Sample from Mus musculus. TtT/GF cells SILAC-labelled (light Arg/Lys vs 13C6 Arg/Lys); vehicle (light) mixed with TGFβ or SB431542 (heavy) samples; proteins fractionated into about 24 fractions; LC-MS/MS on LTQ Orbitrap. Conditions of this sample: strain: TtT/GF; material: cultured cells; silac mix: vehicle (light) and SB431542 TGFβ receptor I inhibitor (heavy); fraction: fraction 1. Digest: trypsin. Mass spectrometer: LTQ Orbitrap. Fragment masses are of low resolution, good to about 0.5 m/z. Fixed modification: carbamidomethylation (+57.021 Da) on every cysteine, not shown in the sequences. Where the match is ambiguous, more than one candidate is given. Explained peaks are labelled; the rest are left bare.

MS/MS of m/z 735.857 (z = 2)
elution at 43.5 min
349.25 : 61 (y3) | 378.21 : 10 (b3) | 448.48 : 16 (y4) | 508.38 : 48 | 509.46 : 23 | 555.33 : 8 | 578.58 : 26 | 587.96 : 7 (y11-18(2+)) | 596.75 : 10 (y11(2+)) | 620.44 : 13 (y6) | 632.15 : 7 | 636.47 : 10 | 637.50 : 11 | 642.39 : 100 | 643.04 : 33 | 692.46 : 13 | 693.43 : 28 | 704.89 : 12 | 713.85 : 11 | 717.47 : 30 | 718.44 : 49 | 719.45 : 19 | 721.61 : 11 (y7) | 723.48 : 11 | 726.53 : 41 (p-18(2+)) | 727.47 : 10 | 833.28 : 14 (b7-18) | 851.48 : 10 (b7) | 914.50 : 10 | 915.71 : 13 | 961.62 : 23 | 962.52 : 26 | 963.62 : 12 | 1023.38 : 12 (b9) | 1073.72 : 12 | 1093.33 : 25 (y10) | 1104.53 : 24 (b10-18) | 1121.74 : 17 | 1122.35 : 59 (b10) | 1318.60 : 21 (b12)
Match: DYVDEQTGDVPVK(+6.02)
Assignment confidence: 0.99
Modifications: a heavy SILAC label on K13; Formula: C57[13C]6H97N15O25; Monoisotopic mass: 1469.6981 Da; Intensity explained: 37%; Bond coverage: 7 of 12; Protein: Syndetin (Vps50, Q8CI71); Position in protein: 570-582; Taxon: Mus musculus